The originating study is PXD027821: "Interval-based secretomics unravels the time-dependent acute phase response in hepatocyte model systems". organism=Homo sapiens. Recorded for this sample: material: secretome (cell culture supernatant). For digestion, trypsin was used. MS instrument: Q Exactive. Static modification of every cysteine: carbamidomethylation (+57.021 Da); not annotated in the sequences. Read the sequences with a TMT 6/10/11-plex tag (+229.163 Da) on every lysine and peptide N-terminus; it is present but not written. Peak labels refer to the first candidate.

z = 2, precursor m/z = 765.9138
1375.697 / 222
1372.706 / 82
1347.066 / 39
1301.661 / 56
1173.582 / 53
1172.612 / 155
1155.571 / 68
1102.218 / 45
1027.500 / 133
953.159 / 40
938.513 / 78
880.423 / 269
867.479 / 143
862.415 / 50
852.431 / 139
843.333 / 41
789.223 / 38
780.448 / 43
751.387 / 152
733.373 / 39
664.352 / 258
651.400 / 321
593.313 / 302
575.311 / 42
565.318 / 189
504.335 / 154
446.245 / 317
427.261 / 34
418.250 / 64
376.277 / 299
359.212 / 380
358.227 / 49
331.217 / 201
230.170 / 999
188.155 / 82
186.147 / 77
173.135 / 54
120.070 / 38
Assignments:
376.277 → y1+
504.335 → y2+
651.400 → y3+
780.448 → y4+
867.479 → y5+
938.513 → y6+
1172.612 → y8+
359.212 → b1+
446.245 → b2+
593.313 → b3+
664.352 → b4+
751.387 → b5+
880.423 → b6+
1027.500 → b7+
1155.571 → b8+
575.311 → b3-H2O+
733.373 → b5-H2O+
862.415 → b6-H2O+
331.217 → a1+
418.250 → a2+
565.318 → a3+
852.431 → a6+
230.170 → cleaved tag
ID: ESFASEFQK
Chance of being right: 99%
PTMs: only the fixed ones | Formula: C64[13C]8H109N13[15N]2O21 | Calculated monoisotopic mass: 1529.8132 Da | Precursor error: -0.1 ppm | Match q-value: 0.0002 | Protein: E3 ubiquitin-protein ligase DTX3L (DTX3L, Q8TDB6) | Species: Homo sapiens | Measured neutral mass: 1529.813 Da